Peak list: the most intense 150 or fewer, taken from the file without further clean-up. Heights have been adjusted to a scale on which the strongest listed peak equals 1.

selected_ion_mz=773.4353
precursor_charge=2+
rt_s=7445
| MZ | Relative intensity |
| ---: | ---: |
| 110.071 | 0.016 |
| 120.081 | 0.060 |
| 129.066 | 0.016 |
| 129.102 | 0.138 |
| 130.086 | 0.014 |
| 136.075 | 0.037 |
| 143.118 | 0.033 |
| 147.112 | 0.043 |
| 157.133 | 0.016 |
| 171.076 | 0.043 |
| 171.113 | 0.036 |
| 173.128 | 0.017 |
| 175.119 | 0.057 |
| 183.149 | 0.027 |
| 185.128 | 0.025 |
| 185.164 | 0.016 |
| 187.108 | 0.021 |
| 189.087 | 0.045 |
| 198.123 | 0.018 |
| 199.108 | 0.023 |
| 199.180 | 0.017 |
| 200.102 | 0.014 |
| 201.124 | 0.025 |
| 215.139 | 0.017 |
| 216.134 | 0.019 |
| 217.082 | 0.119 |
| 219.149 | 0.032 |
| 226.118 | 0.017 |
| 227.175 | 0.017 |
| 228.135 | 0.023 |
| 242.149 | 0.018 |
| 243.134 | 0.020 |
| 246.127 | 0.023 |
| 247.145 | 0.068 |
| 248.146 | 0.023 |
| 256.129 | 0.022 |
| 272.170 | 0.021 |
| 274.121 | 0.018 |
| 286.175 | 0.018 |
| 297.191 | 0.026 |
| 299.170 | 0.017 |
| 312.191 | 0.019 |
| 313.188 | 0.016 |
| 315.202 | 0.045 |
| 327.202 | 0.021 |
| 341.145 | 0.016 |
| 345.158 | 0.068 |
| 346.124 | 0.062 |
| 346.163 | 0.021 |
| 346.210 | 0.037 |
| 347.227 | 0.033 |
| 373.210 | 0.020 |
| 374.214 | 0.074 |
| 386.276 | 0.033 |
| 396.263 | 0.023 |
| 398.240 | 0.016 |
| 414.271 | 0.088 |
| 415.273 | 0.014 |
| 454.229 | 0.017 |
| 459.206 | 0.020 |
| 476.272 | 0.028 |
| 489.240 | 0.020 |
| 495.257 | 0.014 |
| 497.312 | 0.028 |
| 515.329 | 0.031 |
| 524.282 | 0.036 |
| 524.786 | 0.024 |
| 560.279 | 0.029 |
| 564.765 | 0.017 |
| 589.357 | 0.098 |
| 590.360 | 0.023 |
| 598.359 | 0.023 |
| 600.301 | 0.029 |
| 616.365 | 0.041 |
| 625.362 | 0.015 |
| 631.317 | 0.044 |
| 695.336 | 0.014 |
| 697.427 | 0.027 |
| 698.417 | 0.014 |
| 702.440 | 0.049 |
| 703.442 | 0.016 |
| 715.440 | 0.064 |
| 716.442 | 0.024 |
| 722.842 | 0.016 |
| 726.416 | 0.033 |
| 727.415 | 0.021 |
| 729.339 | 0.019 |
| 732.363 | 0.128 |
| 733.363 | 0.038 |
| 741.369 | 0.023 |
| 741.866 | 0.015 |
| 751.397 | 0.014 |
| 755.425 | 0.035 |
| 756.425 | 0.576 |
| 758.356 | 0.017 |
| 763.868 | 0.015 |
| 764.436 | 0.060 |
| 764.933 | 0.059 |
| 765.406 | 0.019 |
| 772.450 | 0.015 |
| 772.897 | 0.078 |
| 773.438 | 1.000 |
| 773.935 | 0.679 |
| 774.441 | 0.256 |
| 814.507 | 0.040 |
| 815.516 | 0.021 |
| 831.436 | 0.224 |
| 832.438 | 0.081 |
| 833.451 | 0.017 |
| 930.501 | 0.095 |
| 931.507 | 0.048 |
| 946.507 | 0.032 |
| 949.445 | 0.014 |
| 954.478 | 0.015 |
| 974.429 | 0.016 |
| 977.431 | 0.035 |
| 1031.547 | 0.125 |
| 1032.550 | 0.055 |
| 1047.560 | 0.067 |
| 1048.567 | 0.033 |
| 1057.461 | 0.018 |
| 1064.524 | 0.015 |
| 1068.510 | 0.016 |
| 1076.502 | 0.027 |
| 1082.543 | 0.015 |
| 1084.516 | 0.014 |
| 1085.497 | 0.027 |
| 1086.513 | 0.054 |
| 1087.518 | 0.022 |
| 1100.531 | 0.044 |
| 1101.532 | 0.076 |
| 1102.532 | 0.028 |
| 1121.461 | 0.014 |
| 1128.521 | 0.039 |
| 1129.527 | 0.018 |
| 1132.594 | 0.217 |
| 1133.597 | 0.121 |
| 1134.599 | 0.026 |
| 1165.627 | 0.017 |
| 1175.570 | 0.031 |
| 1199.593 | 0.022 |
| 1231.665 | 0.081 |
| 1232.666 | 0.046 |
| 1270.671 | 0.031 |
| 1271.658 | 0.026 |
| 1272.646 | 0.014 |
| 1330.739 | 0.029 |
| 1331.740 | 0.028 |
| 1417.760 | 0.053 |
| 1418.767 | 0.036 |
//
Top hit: KSVVTTVVTAADAAGR
How sure: 0.99
PTMs: none
Calculated monoisotopic mass: 1544.8522 Da
Bond coverage: 13 of 15
Precursor neutral mass: 1544.856 Da
Order not shown by the fragments: A13-G15
Fragment ions:
- 175.119: y1 +R
- 374.214: y4 +AAG
- 489.240: y5 +D
- 560.279: y6 +A
- 631.317: y7 +A
- 732.363: y8 +T
- 831.436: y9 +V
- 930.501: y10 +V
- 1031.547: y11 +T
- 1132.594: y12 +T
- 1231.665: y13 +V
- 1330.739: y14 +V
- 1417.760: y15 +S
- 216.134: b2 +KS
- 315.202: b3 +V
- 414.271: b4 +V
- 616.365: b6 +TT
- 715.440: b7 +V
- 814.507: b8 +V
- 198.123: b2-H2O
- 199.108: b2-NH3
- 297.191: b3-H2O
- 396.263: b4-H2O
- 497.312: b5-H2O
- 598.359: b6-H2O
- 697.427: b7-H2O
- 386.276: a4
- 764.436: parent-H2O(2+)
- 773.438: parent(2+)
- 200.102: int AAG
- 286.175: int SVV
- 415.273: b4 isotope
- 716.442: b7 isotope
- 733.363: y8 isotope
- 764.933: parent-H2O(2+) isotope
- 773.935: parent(2+) isotope
- 774.441: parent(2+) 2nd isotope
- 815.516: b8 isotope
- 832.438: y9 isotope
- 931.507: y10 isotope
- 1032.550: y11 isotope
- 1133.597: y12 isotope
- 1134.599: y12 2nd isotope
- 1232.666: y13 isotope
- 1331.740: y14 isotope
- 1418.767: y15 isotope

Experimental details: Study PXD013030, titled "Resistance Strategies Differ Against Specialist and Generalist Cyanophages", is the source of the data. Sample details: organism: Synechococcus; treatment: cyanophage infection. For digestion, trypsin was used. Mass spectrometer: Q Exactive. Fragmentation method: HCD.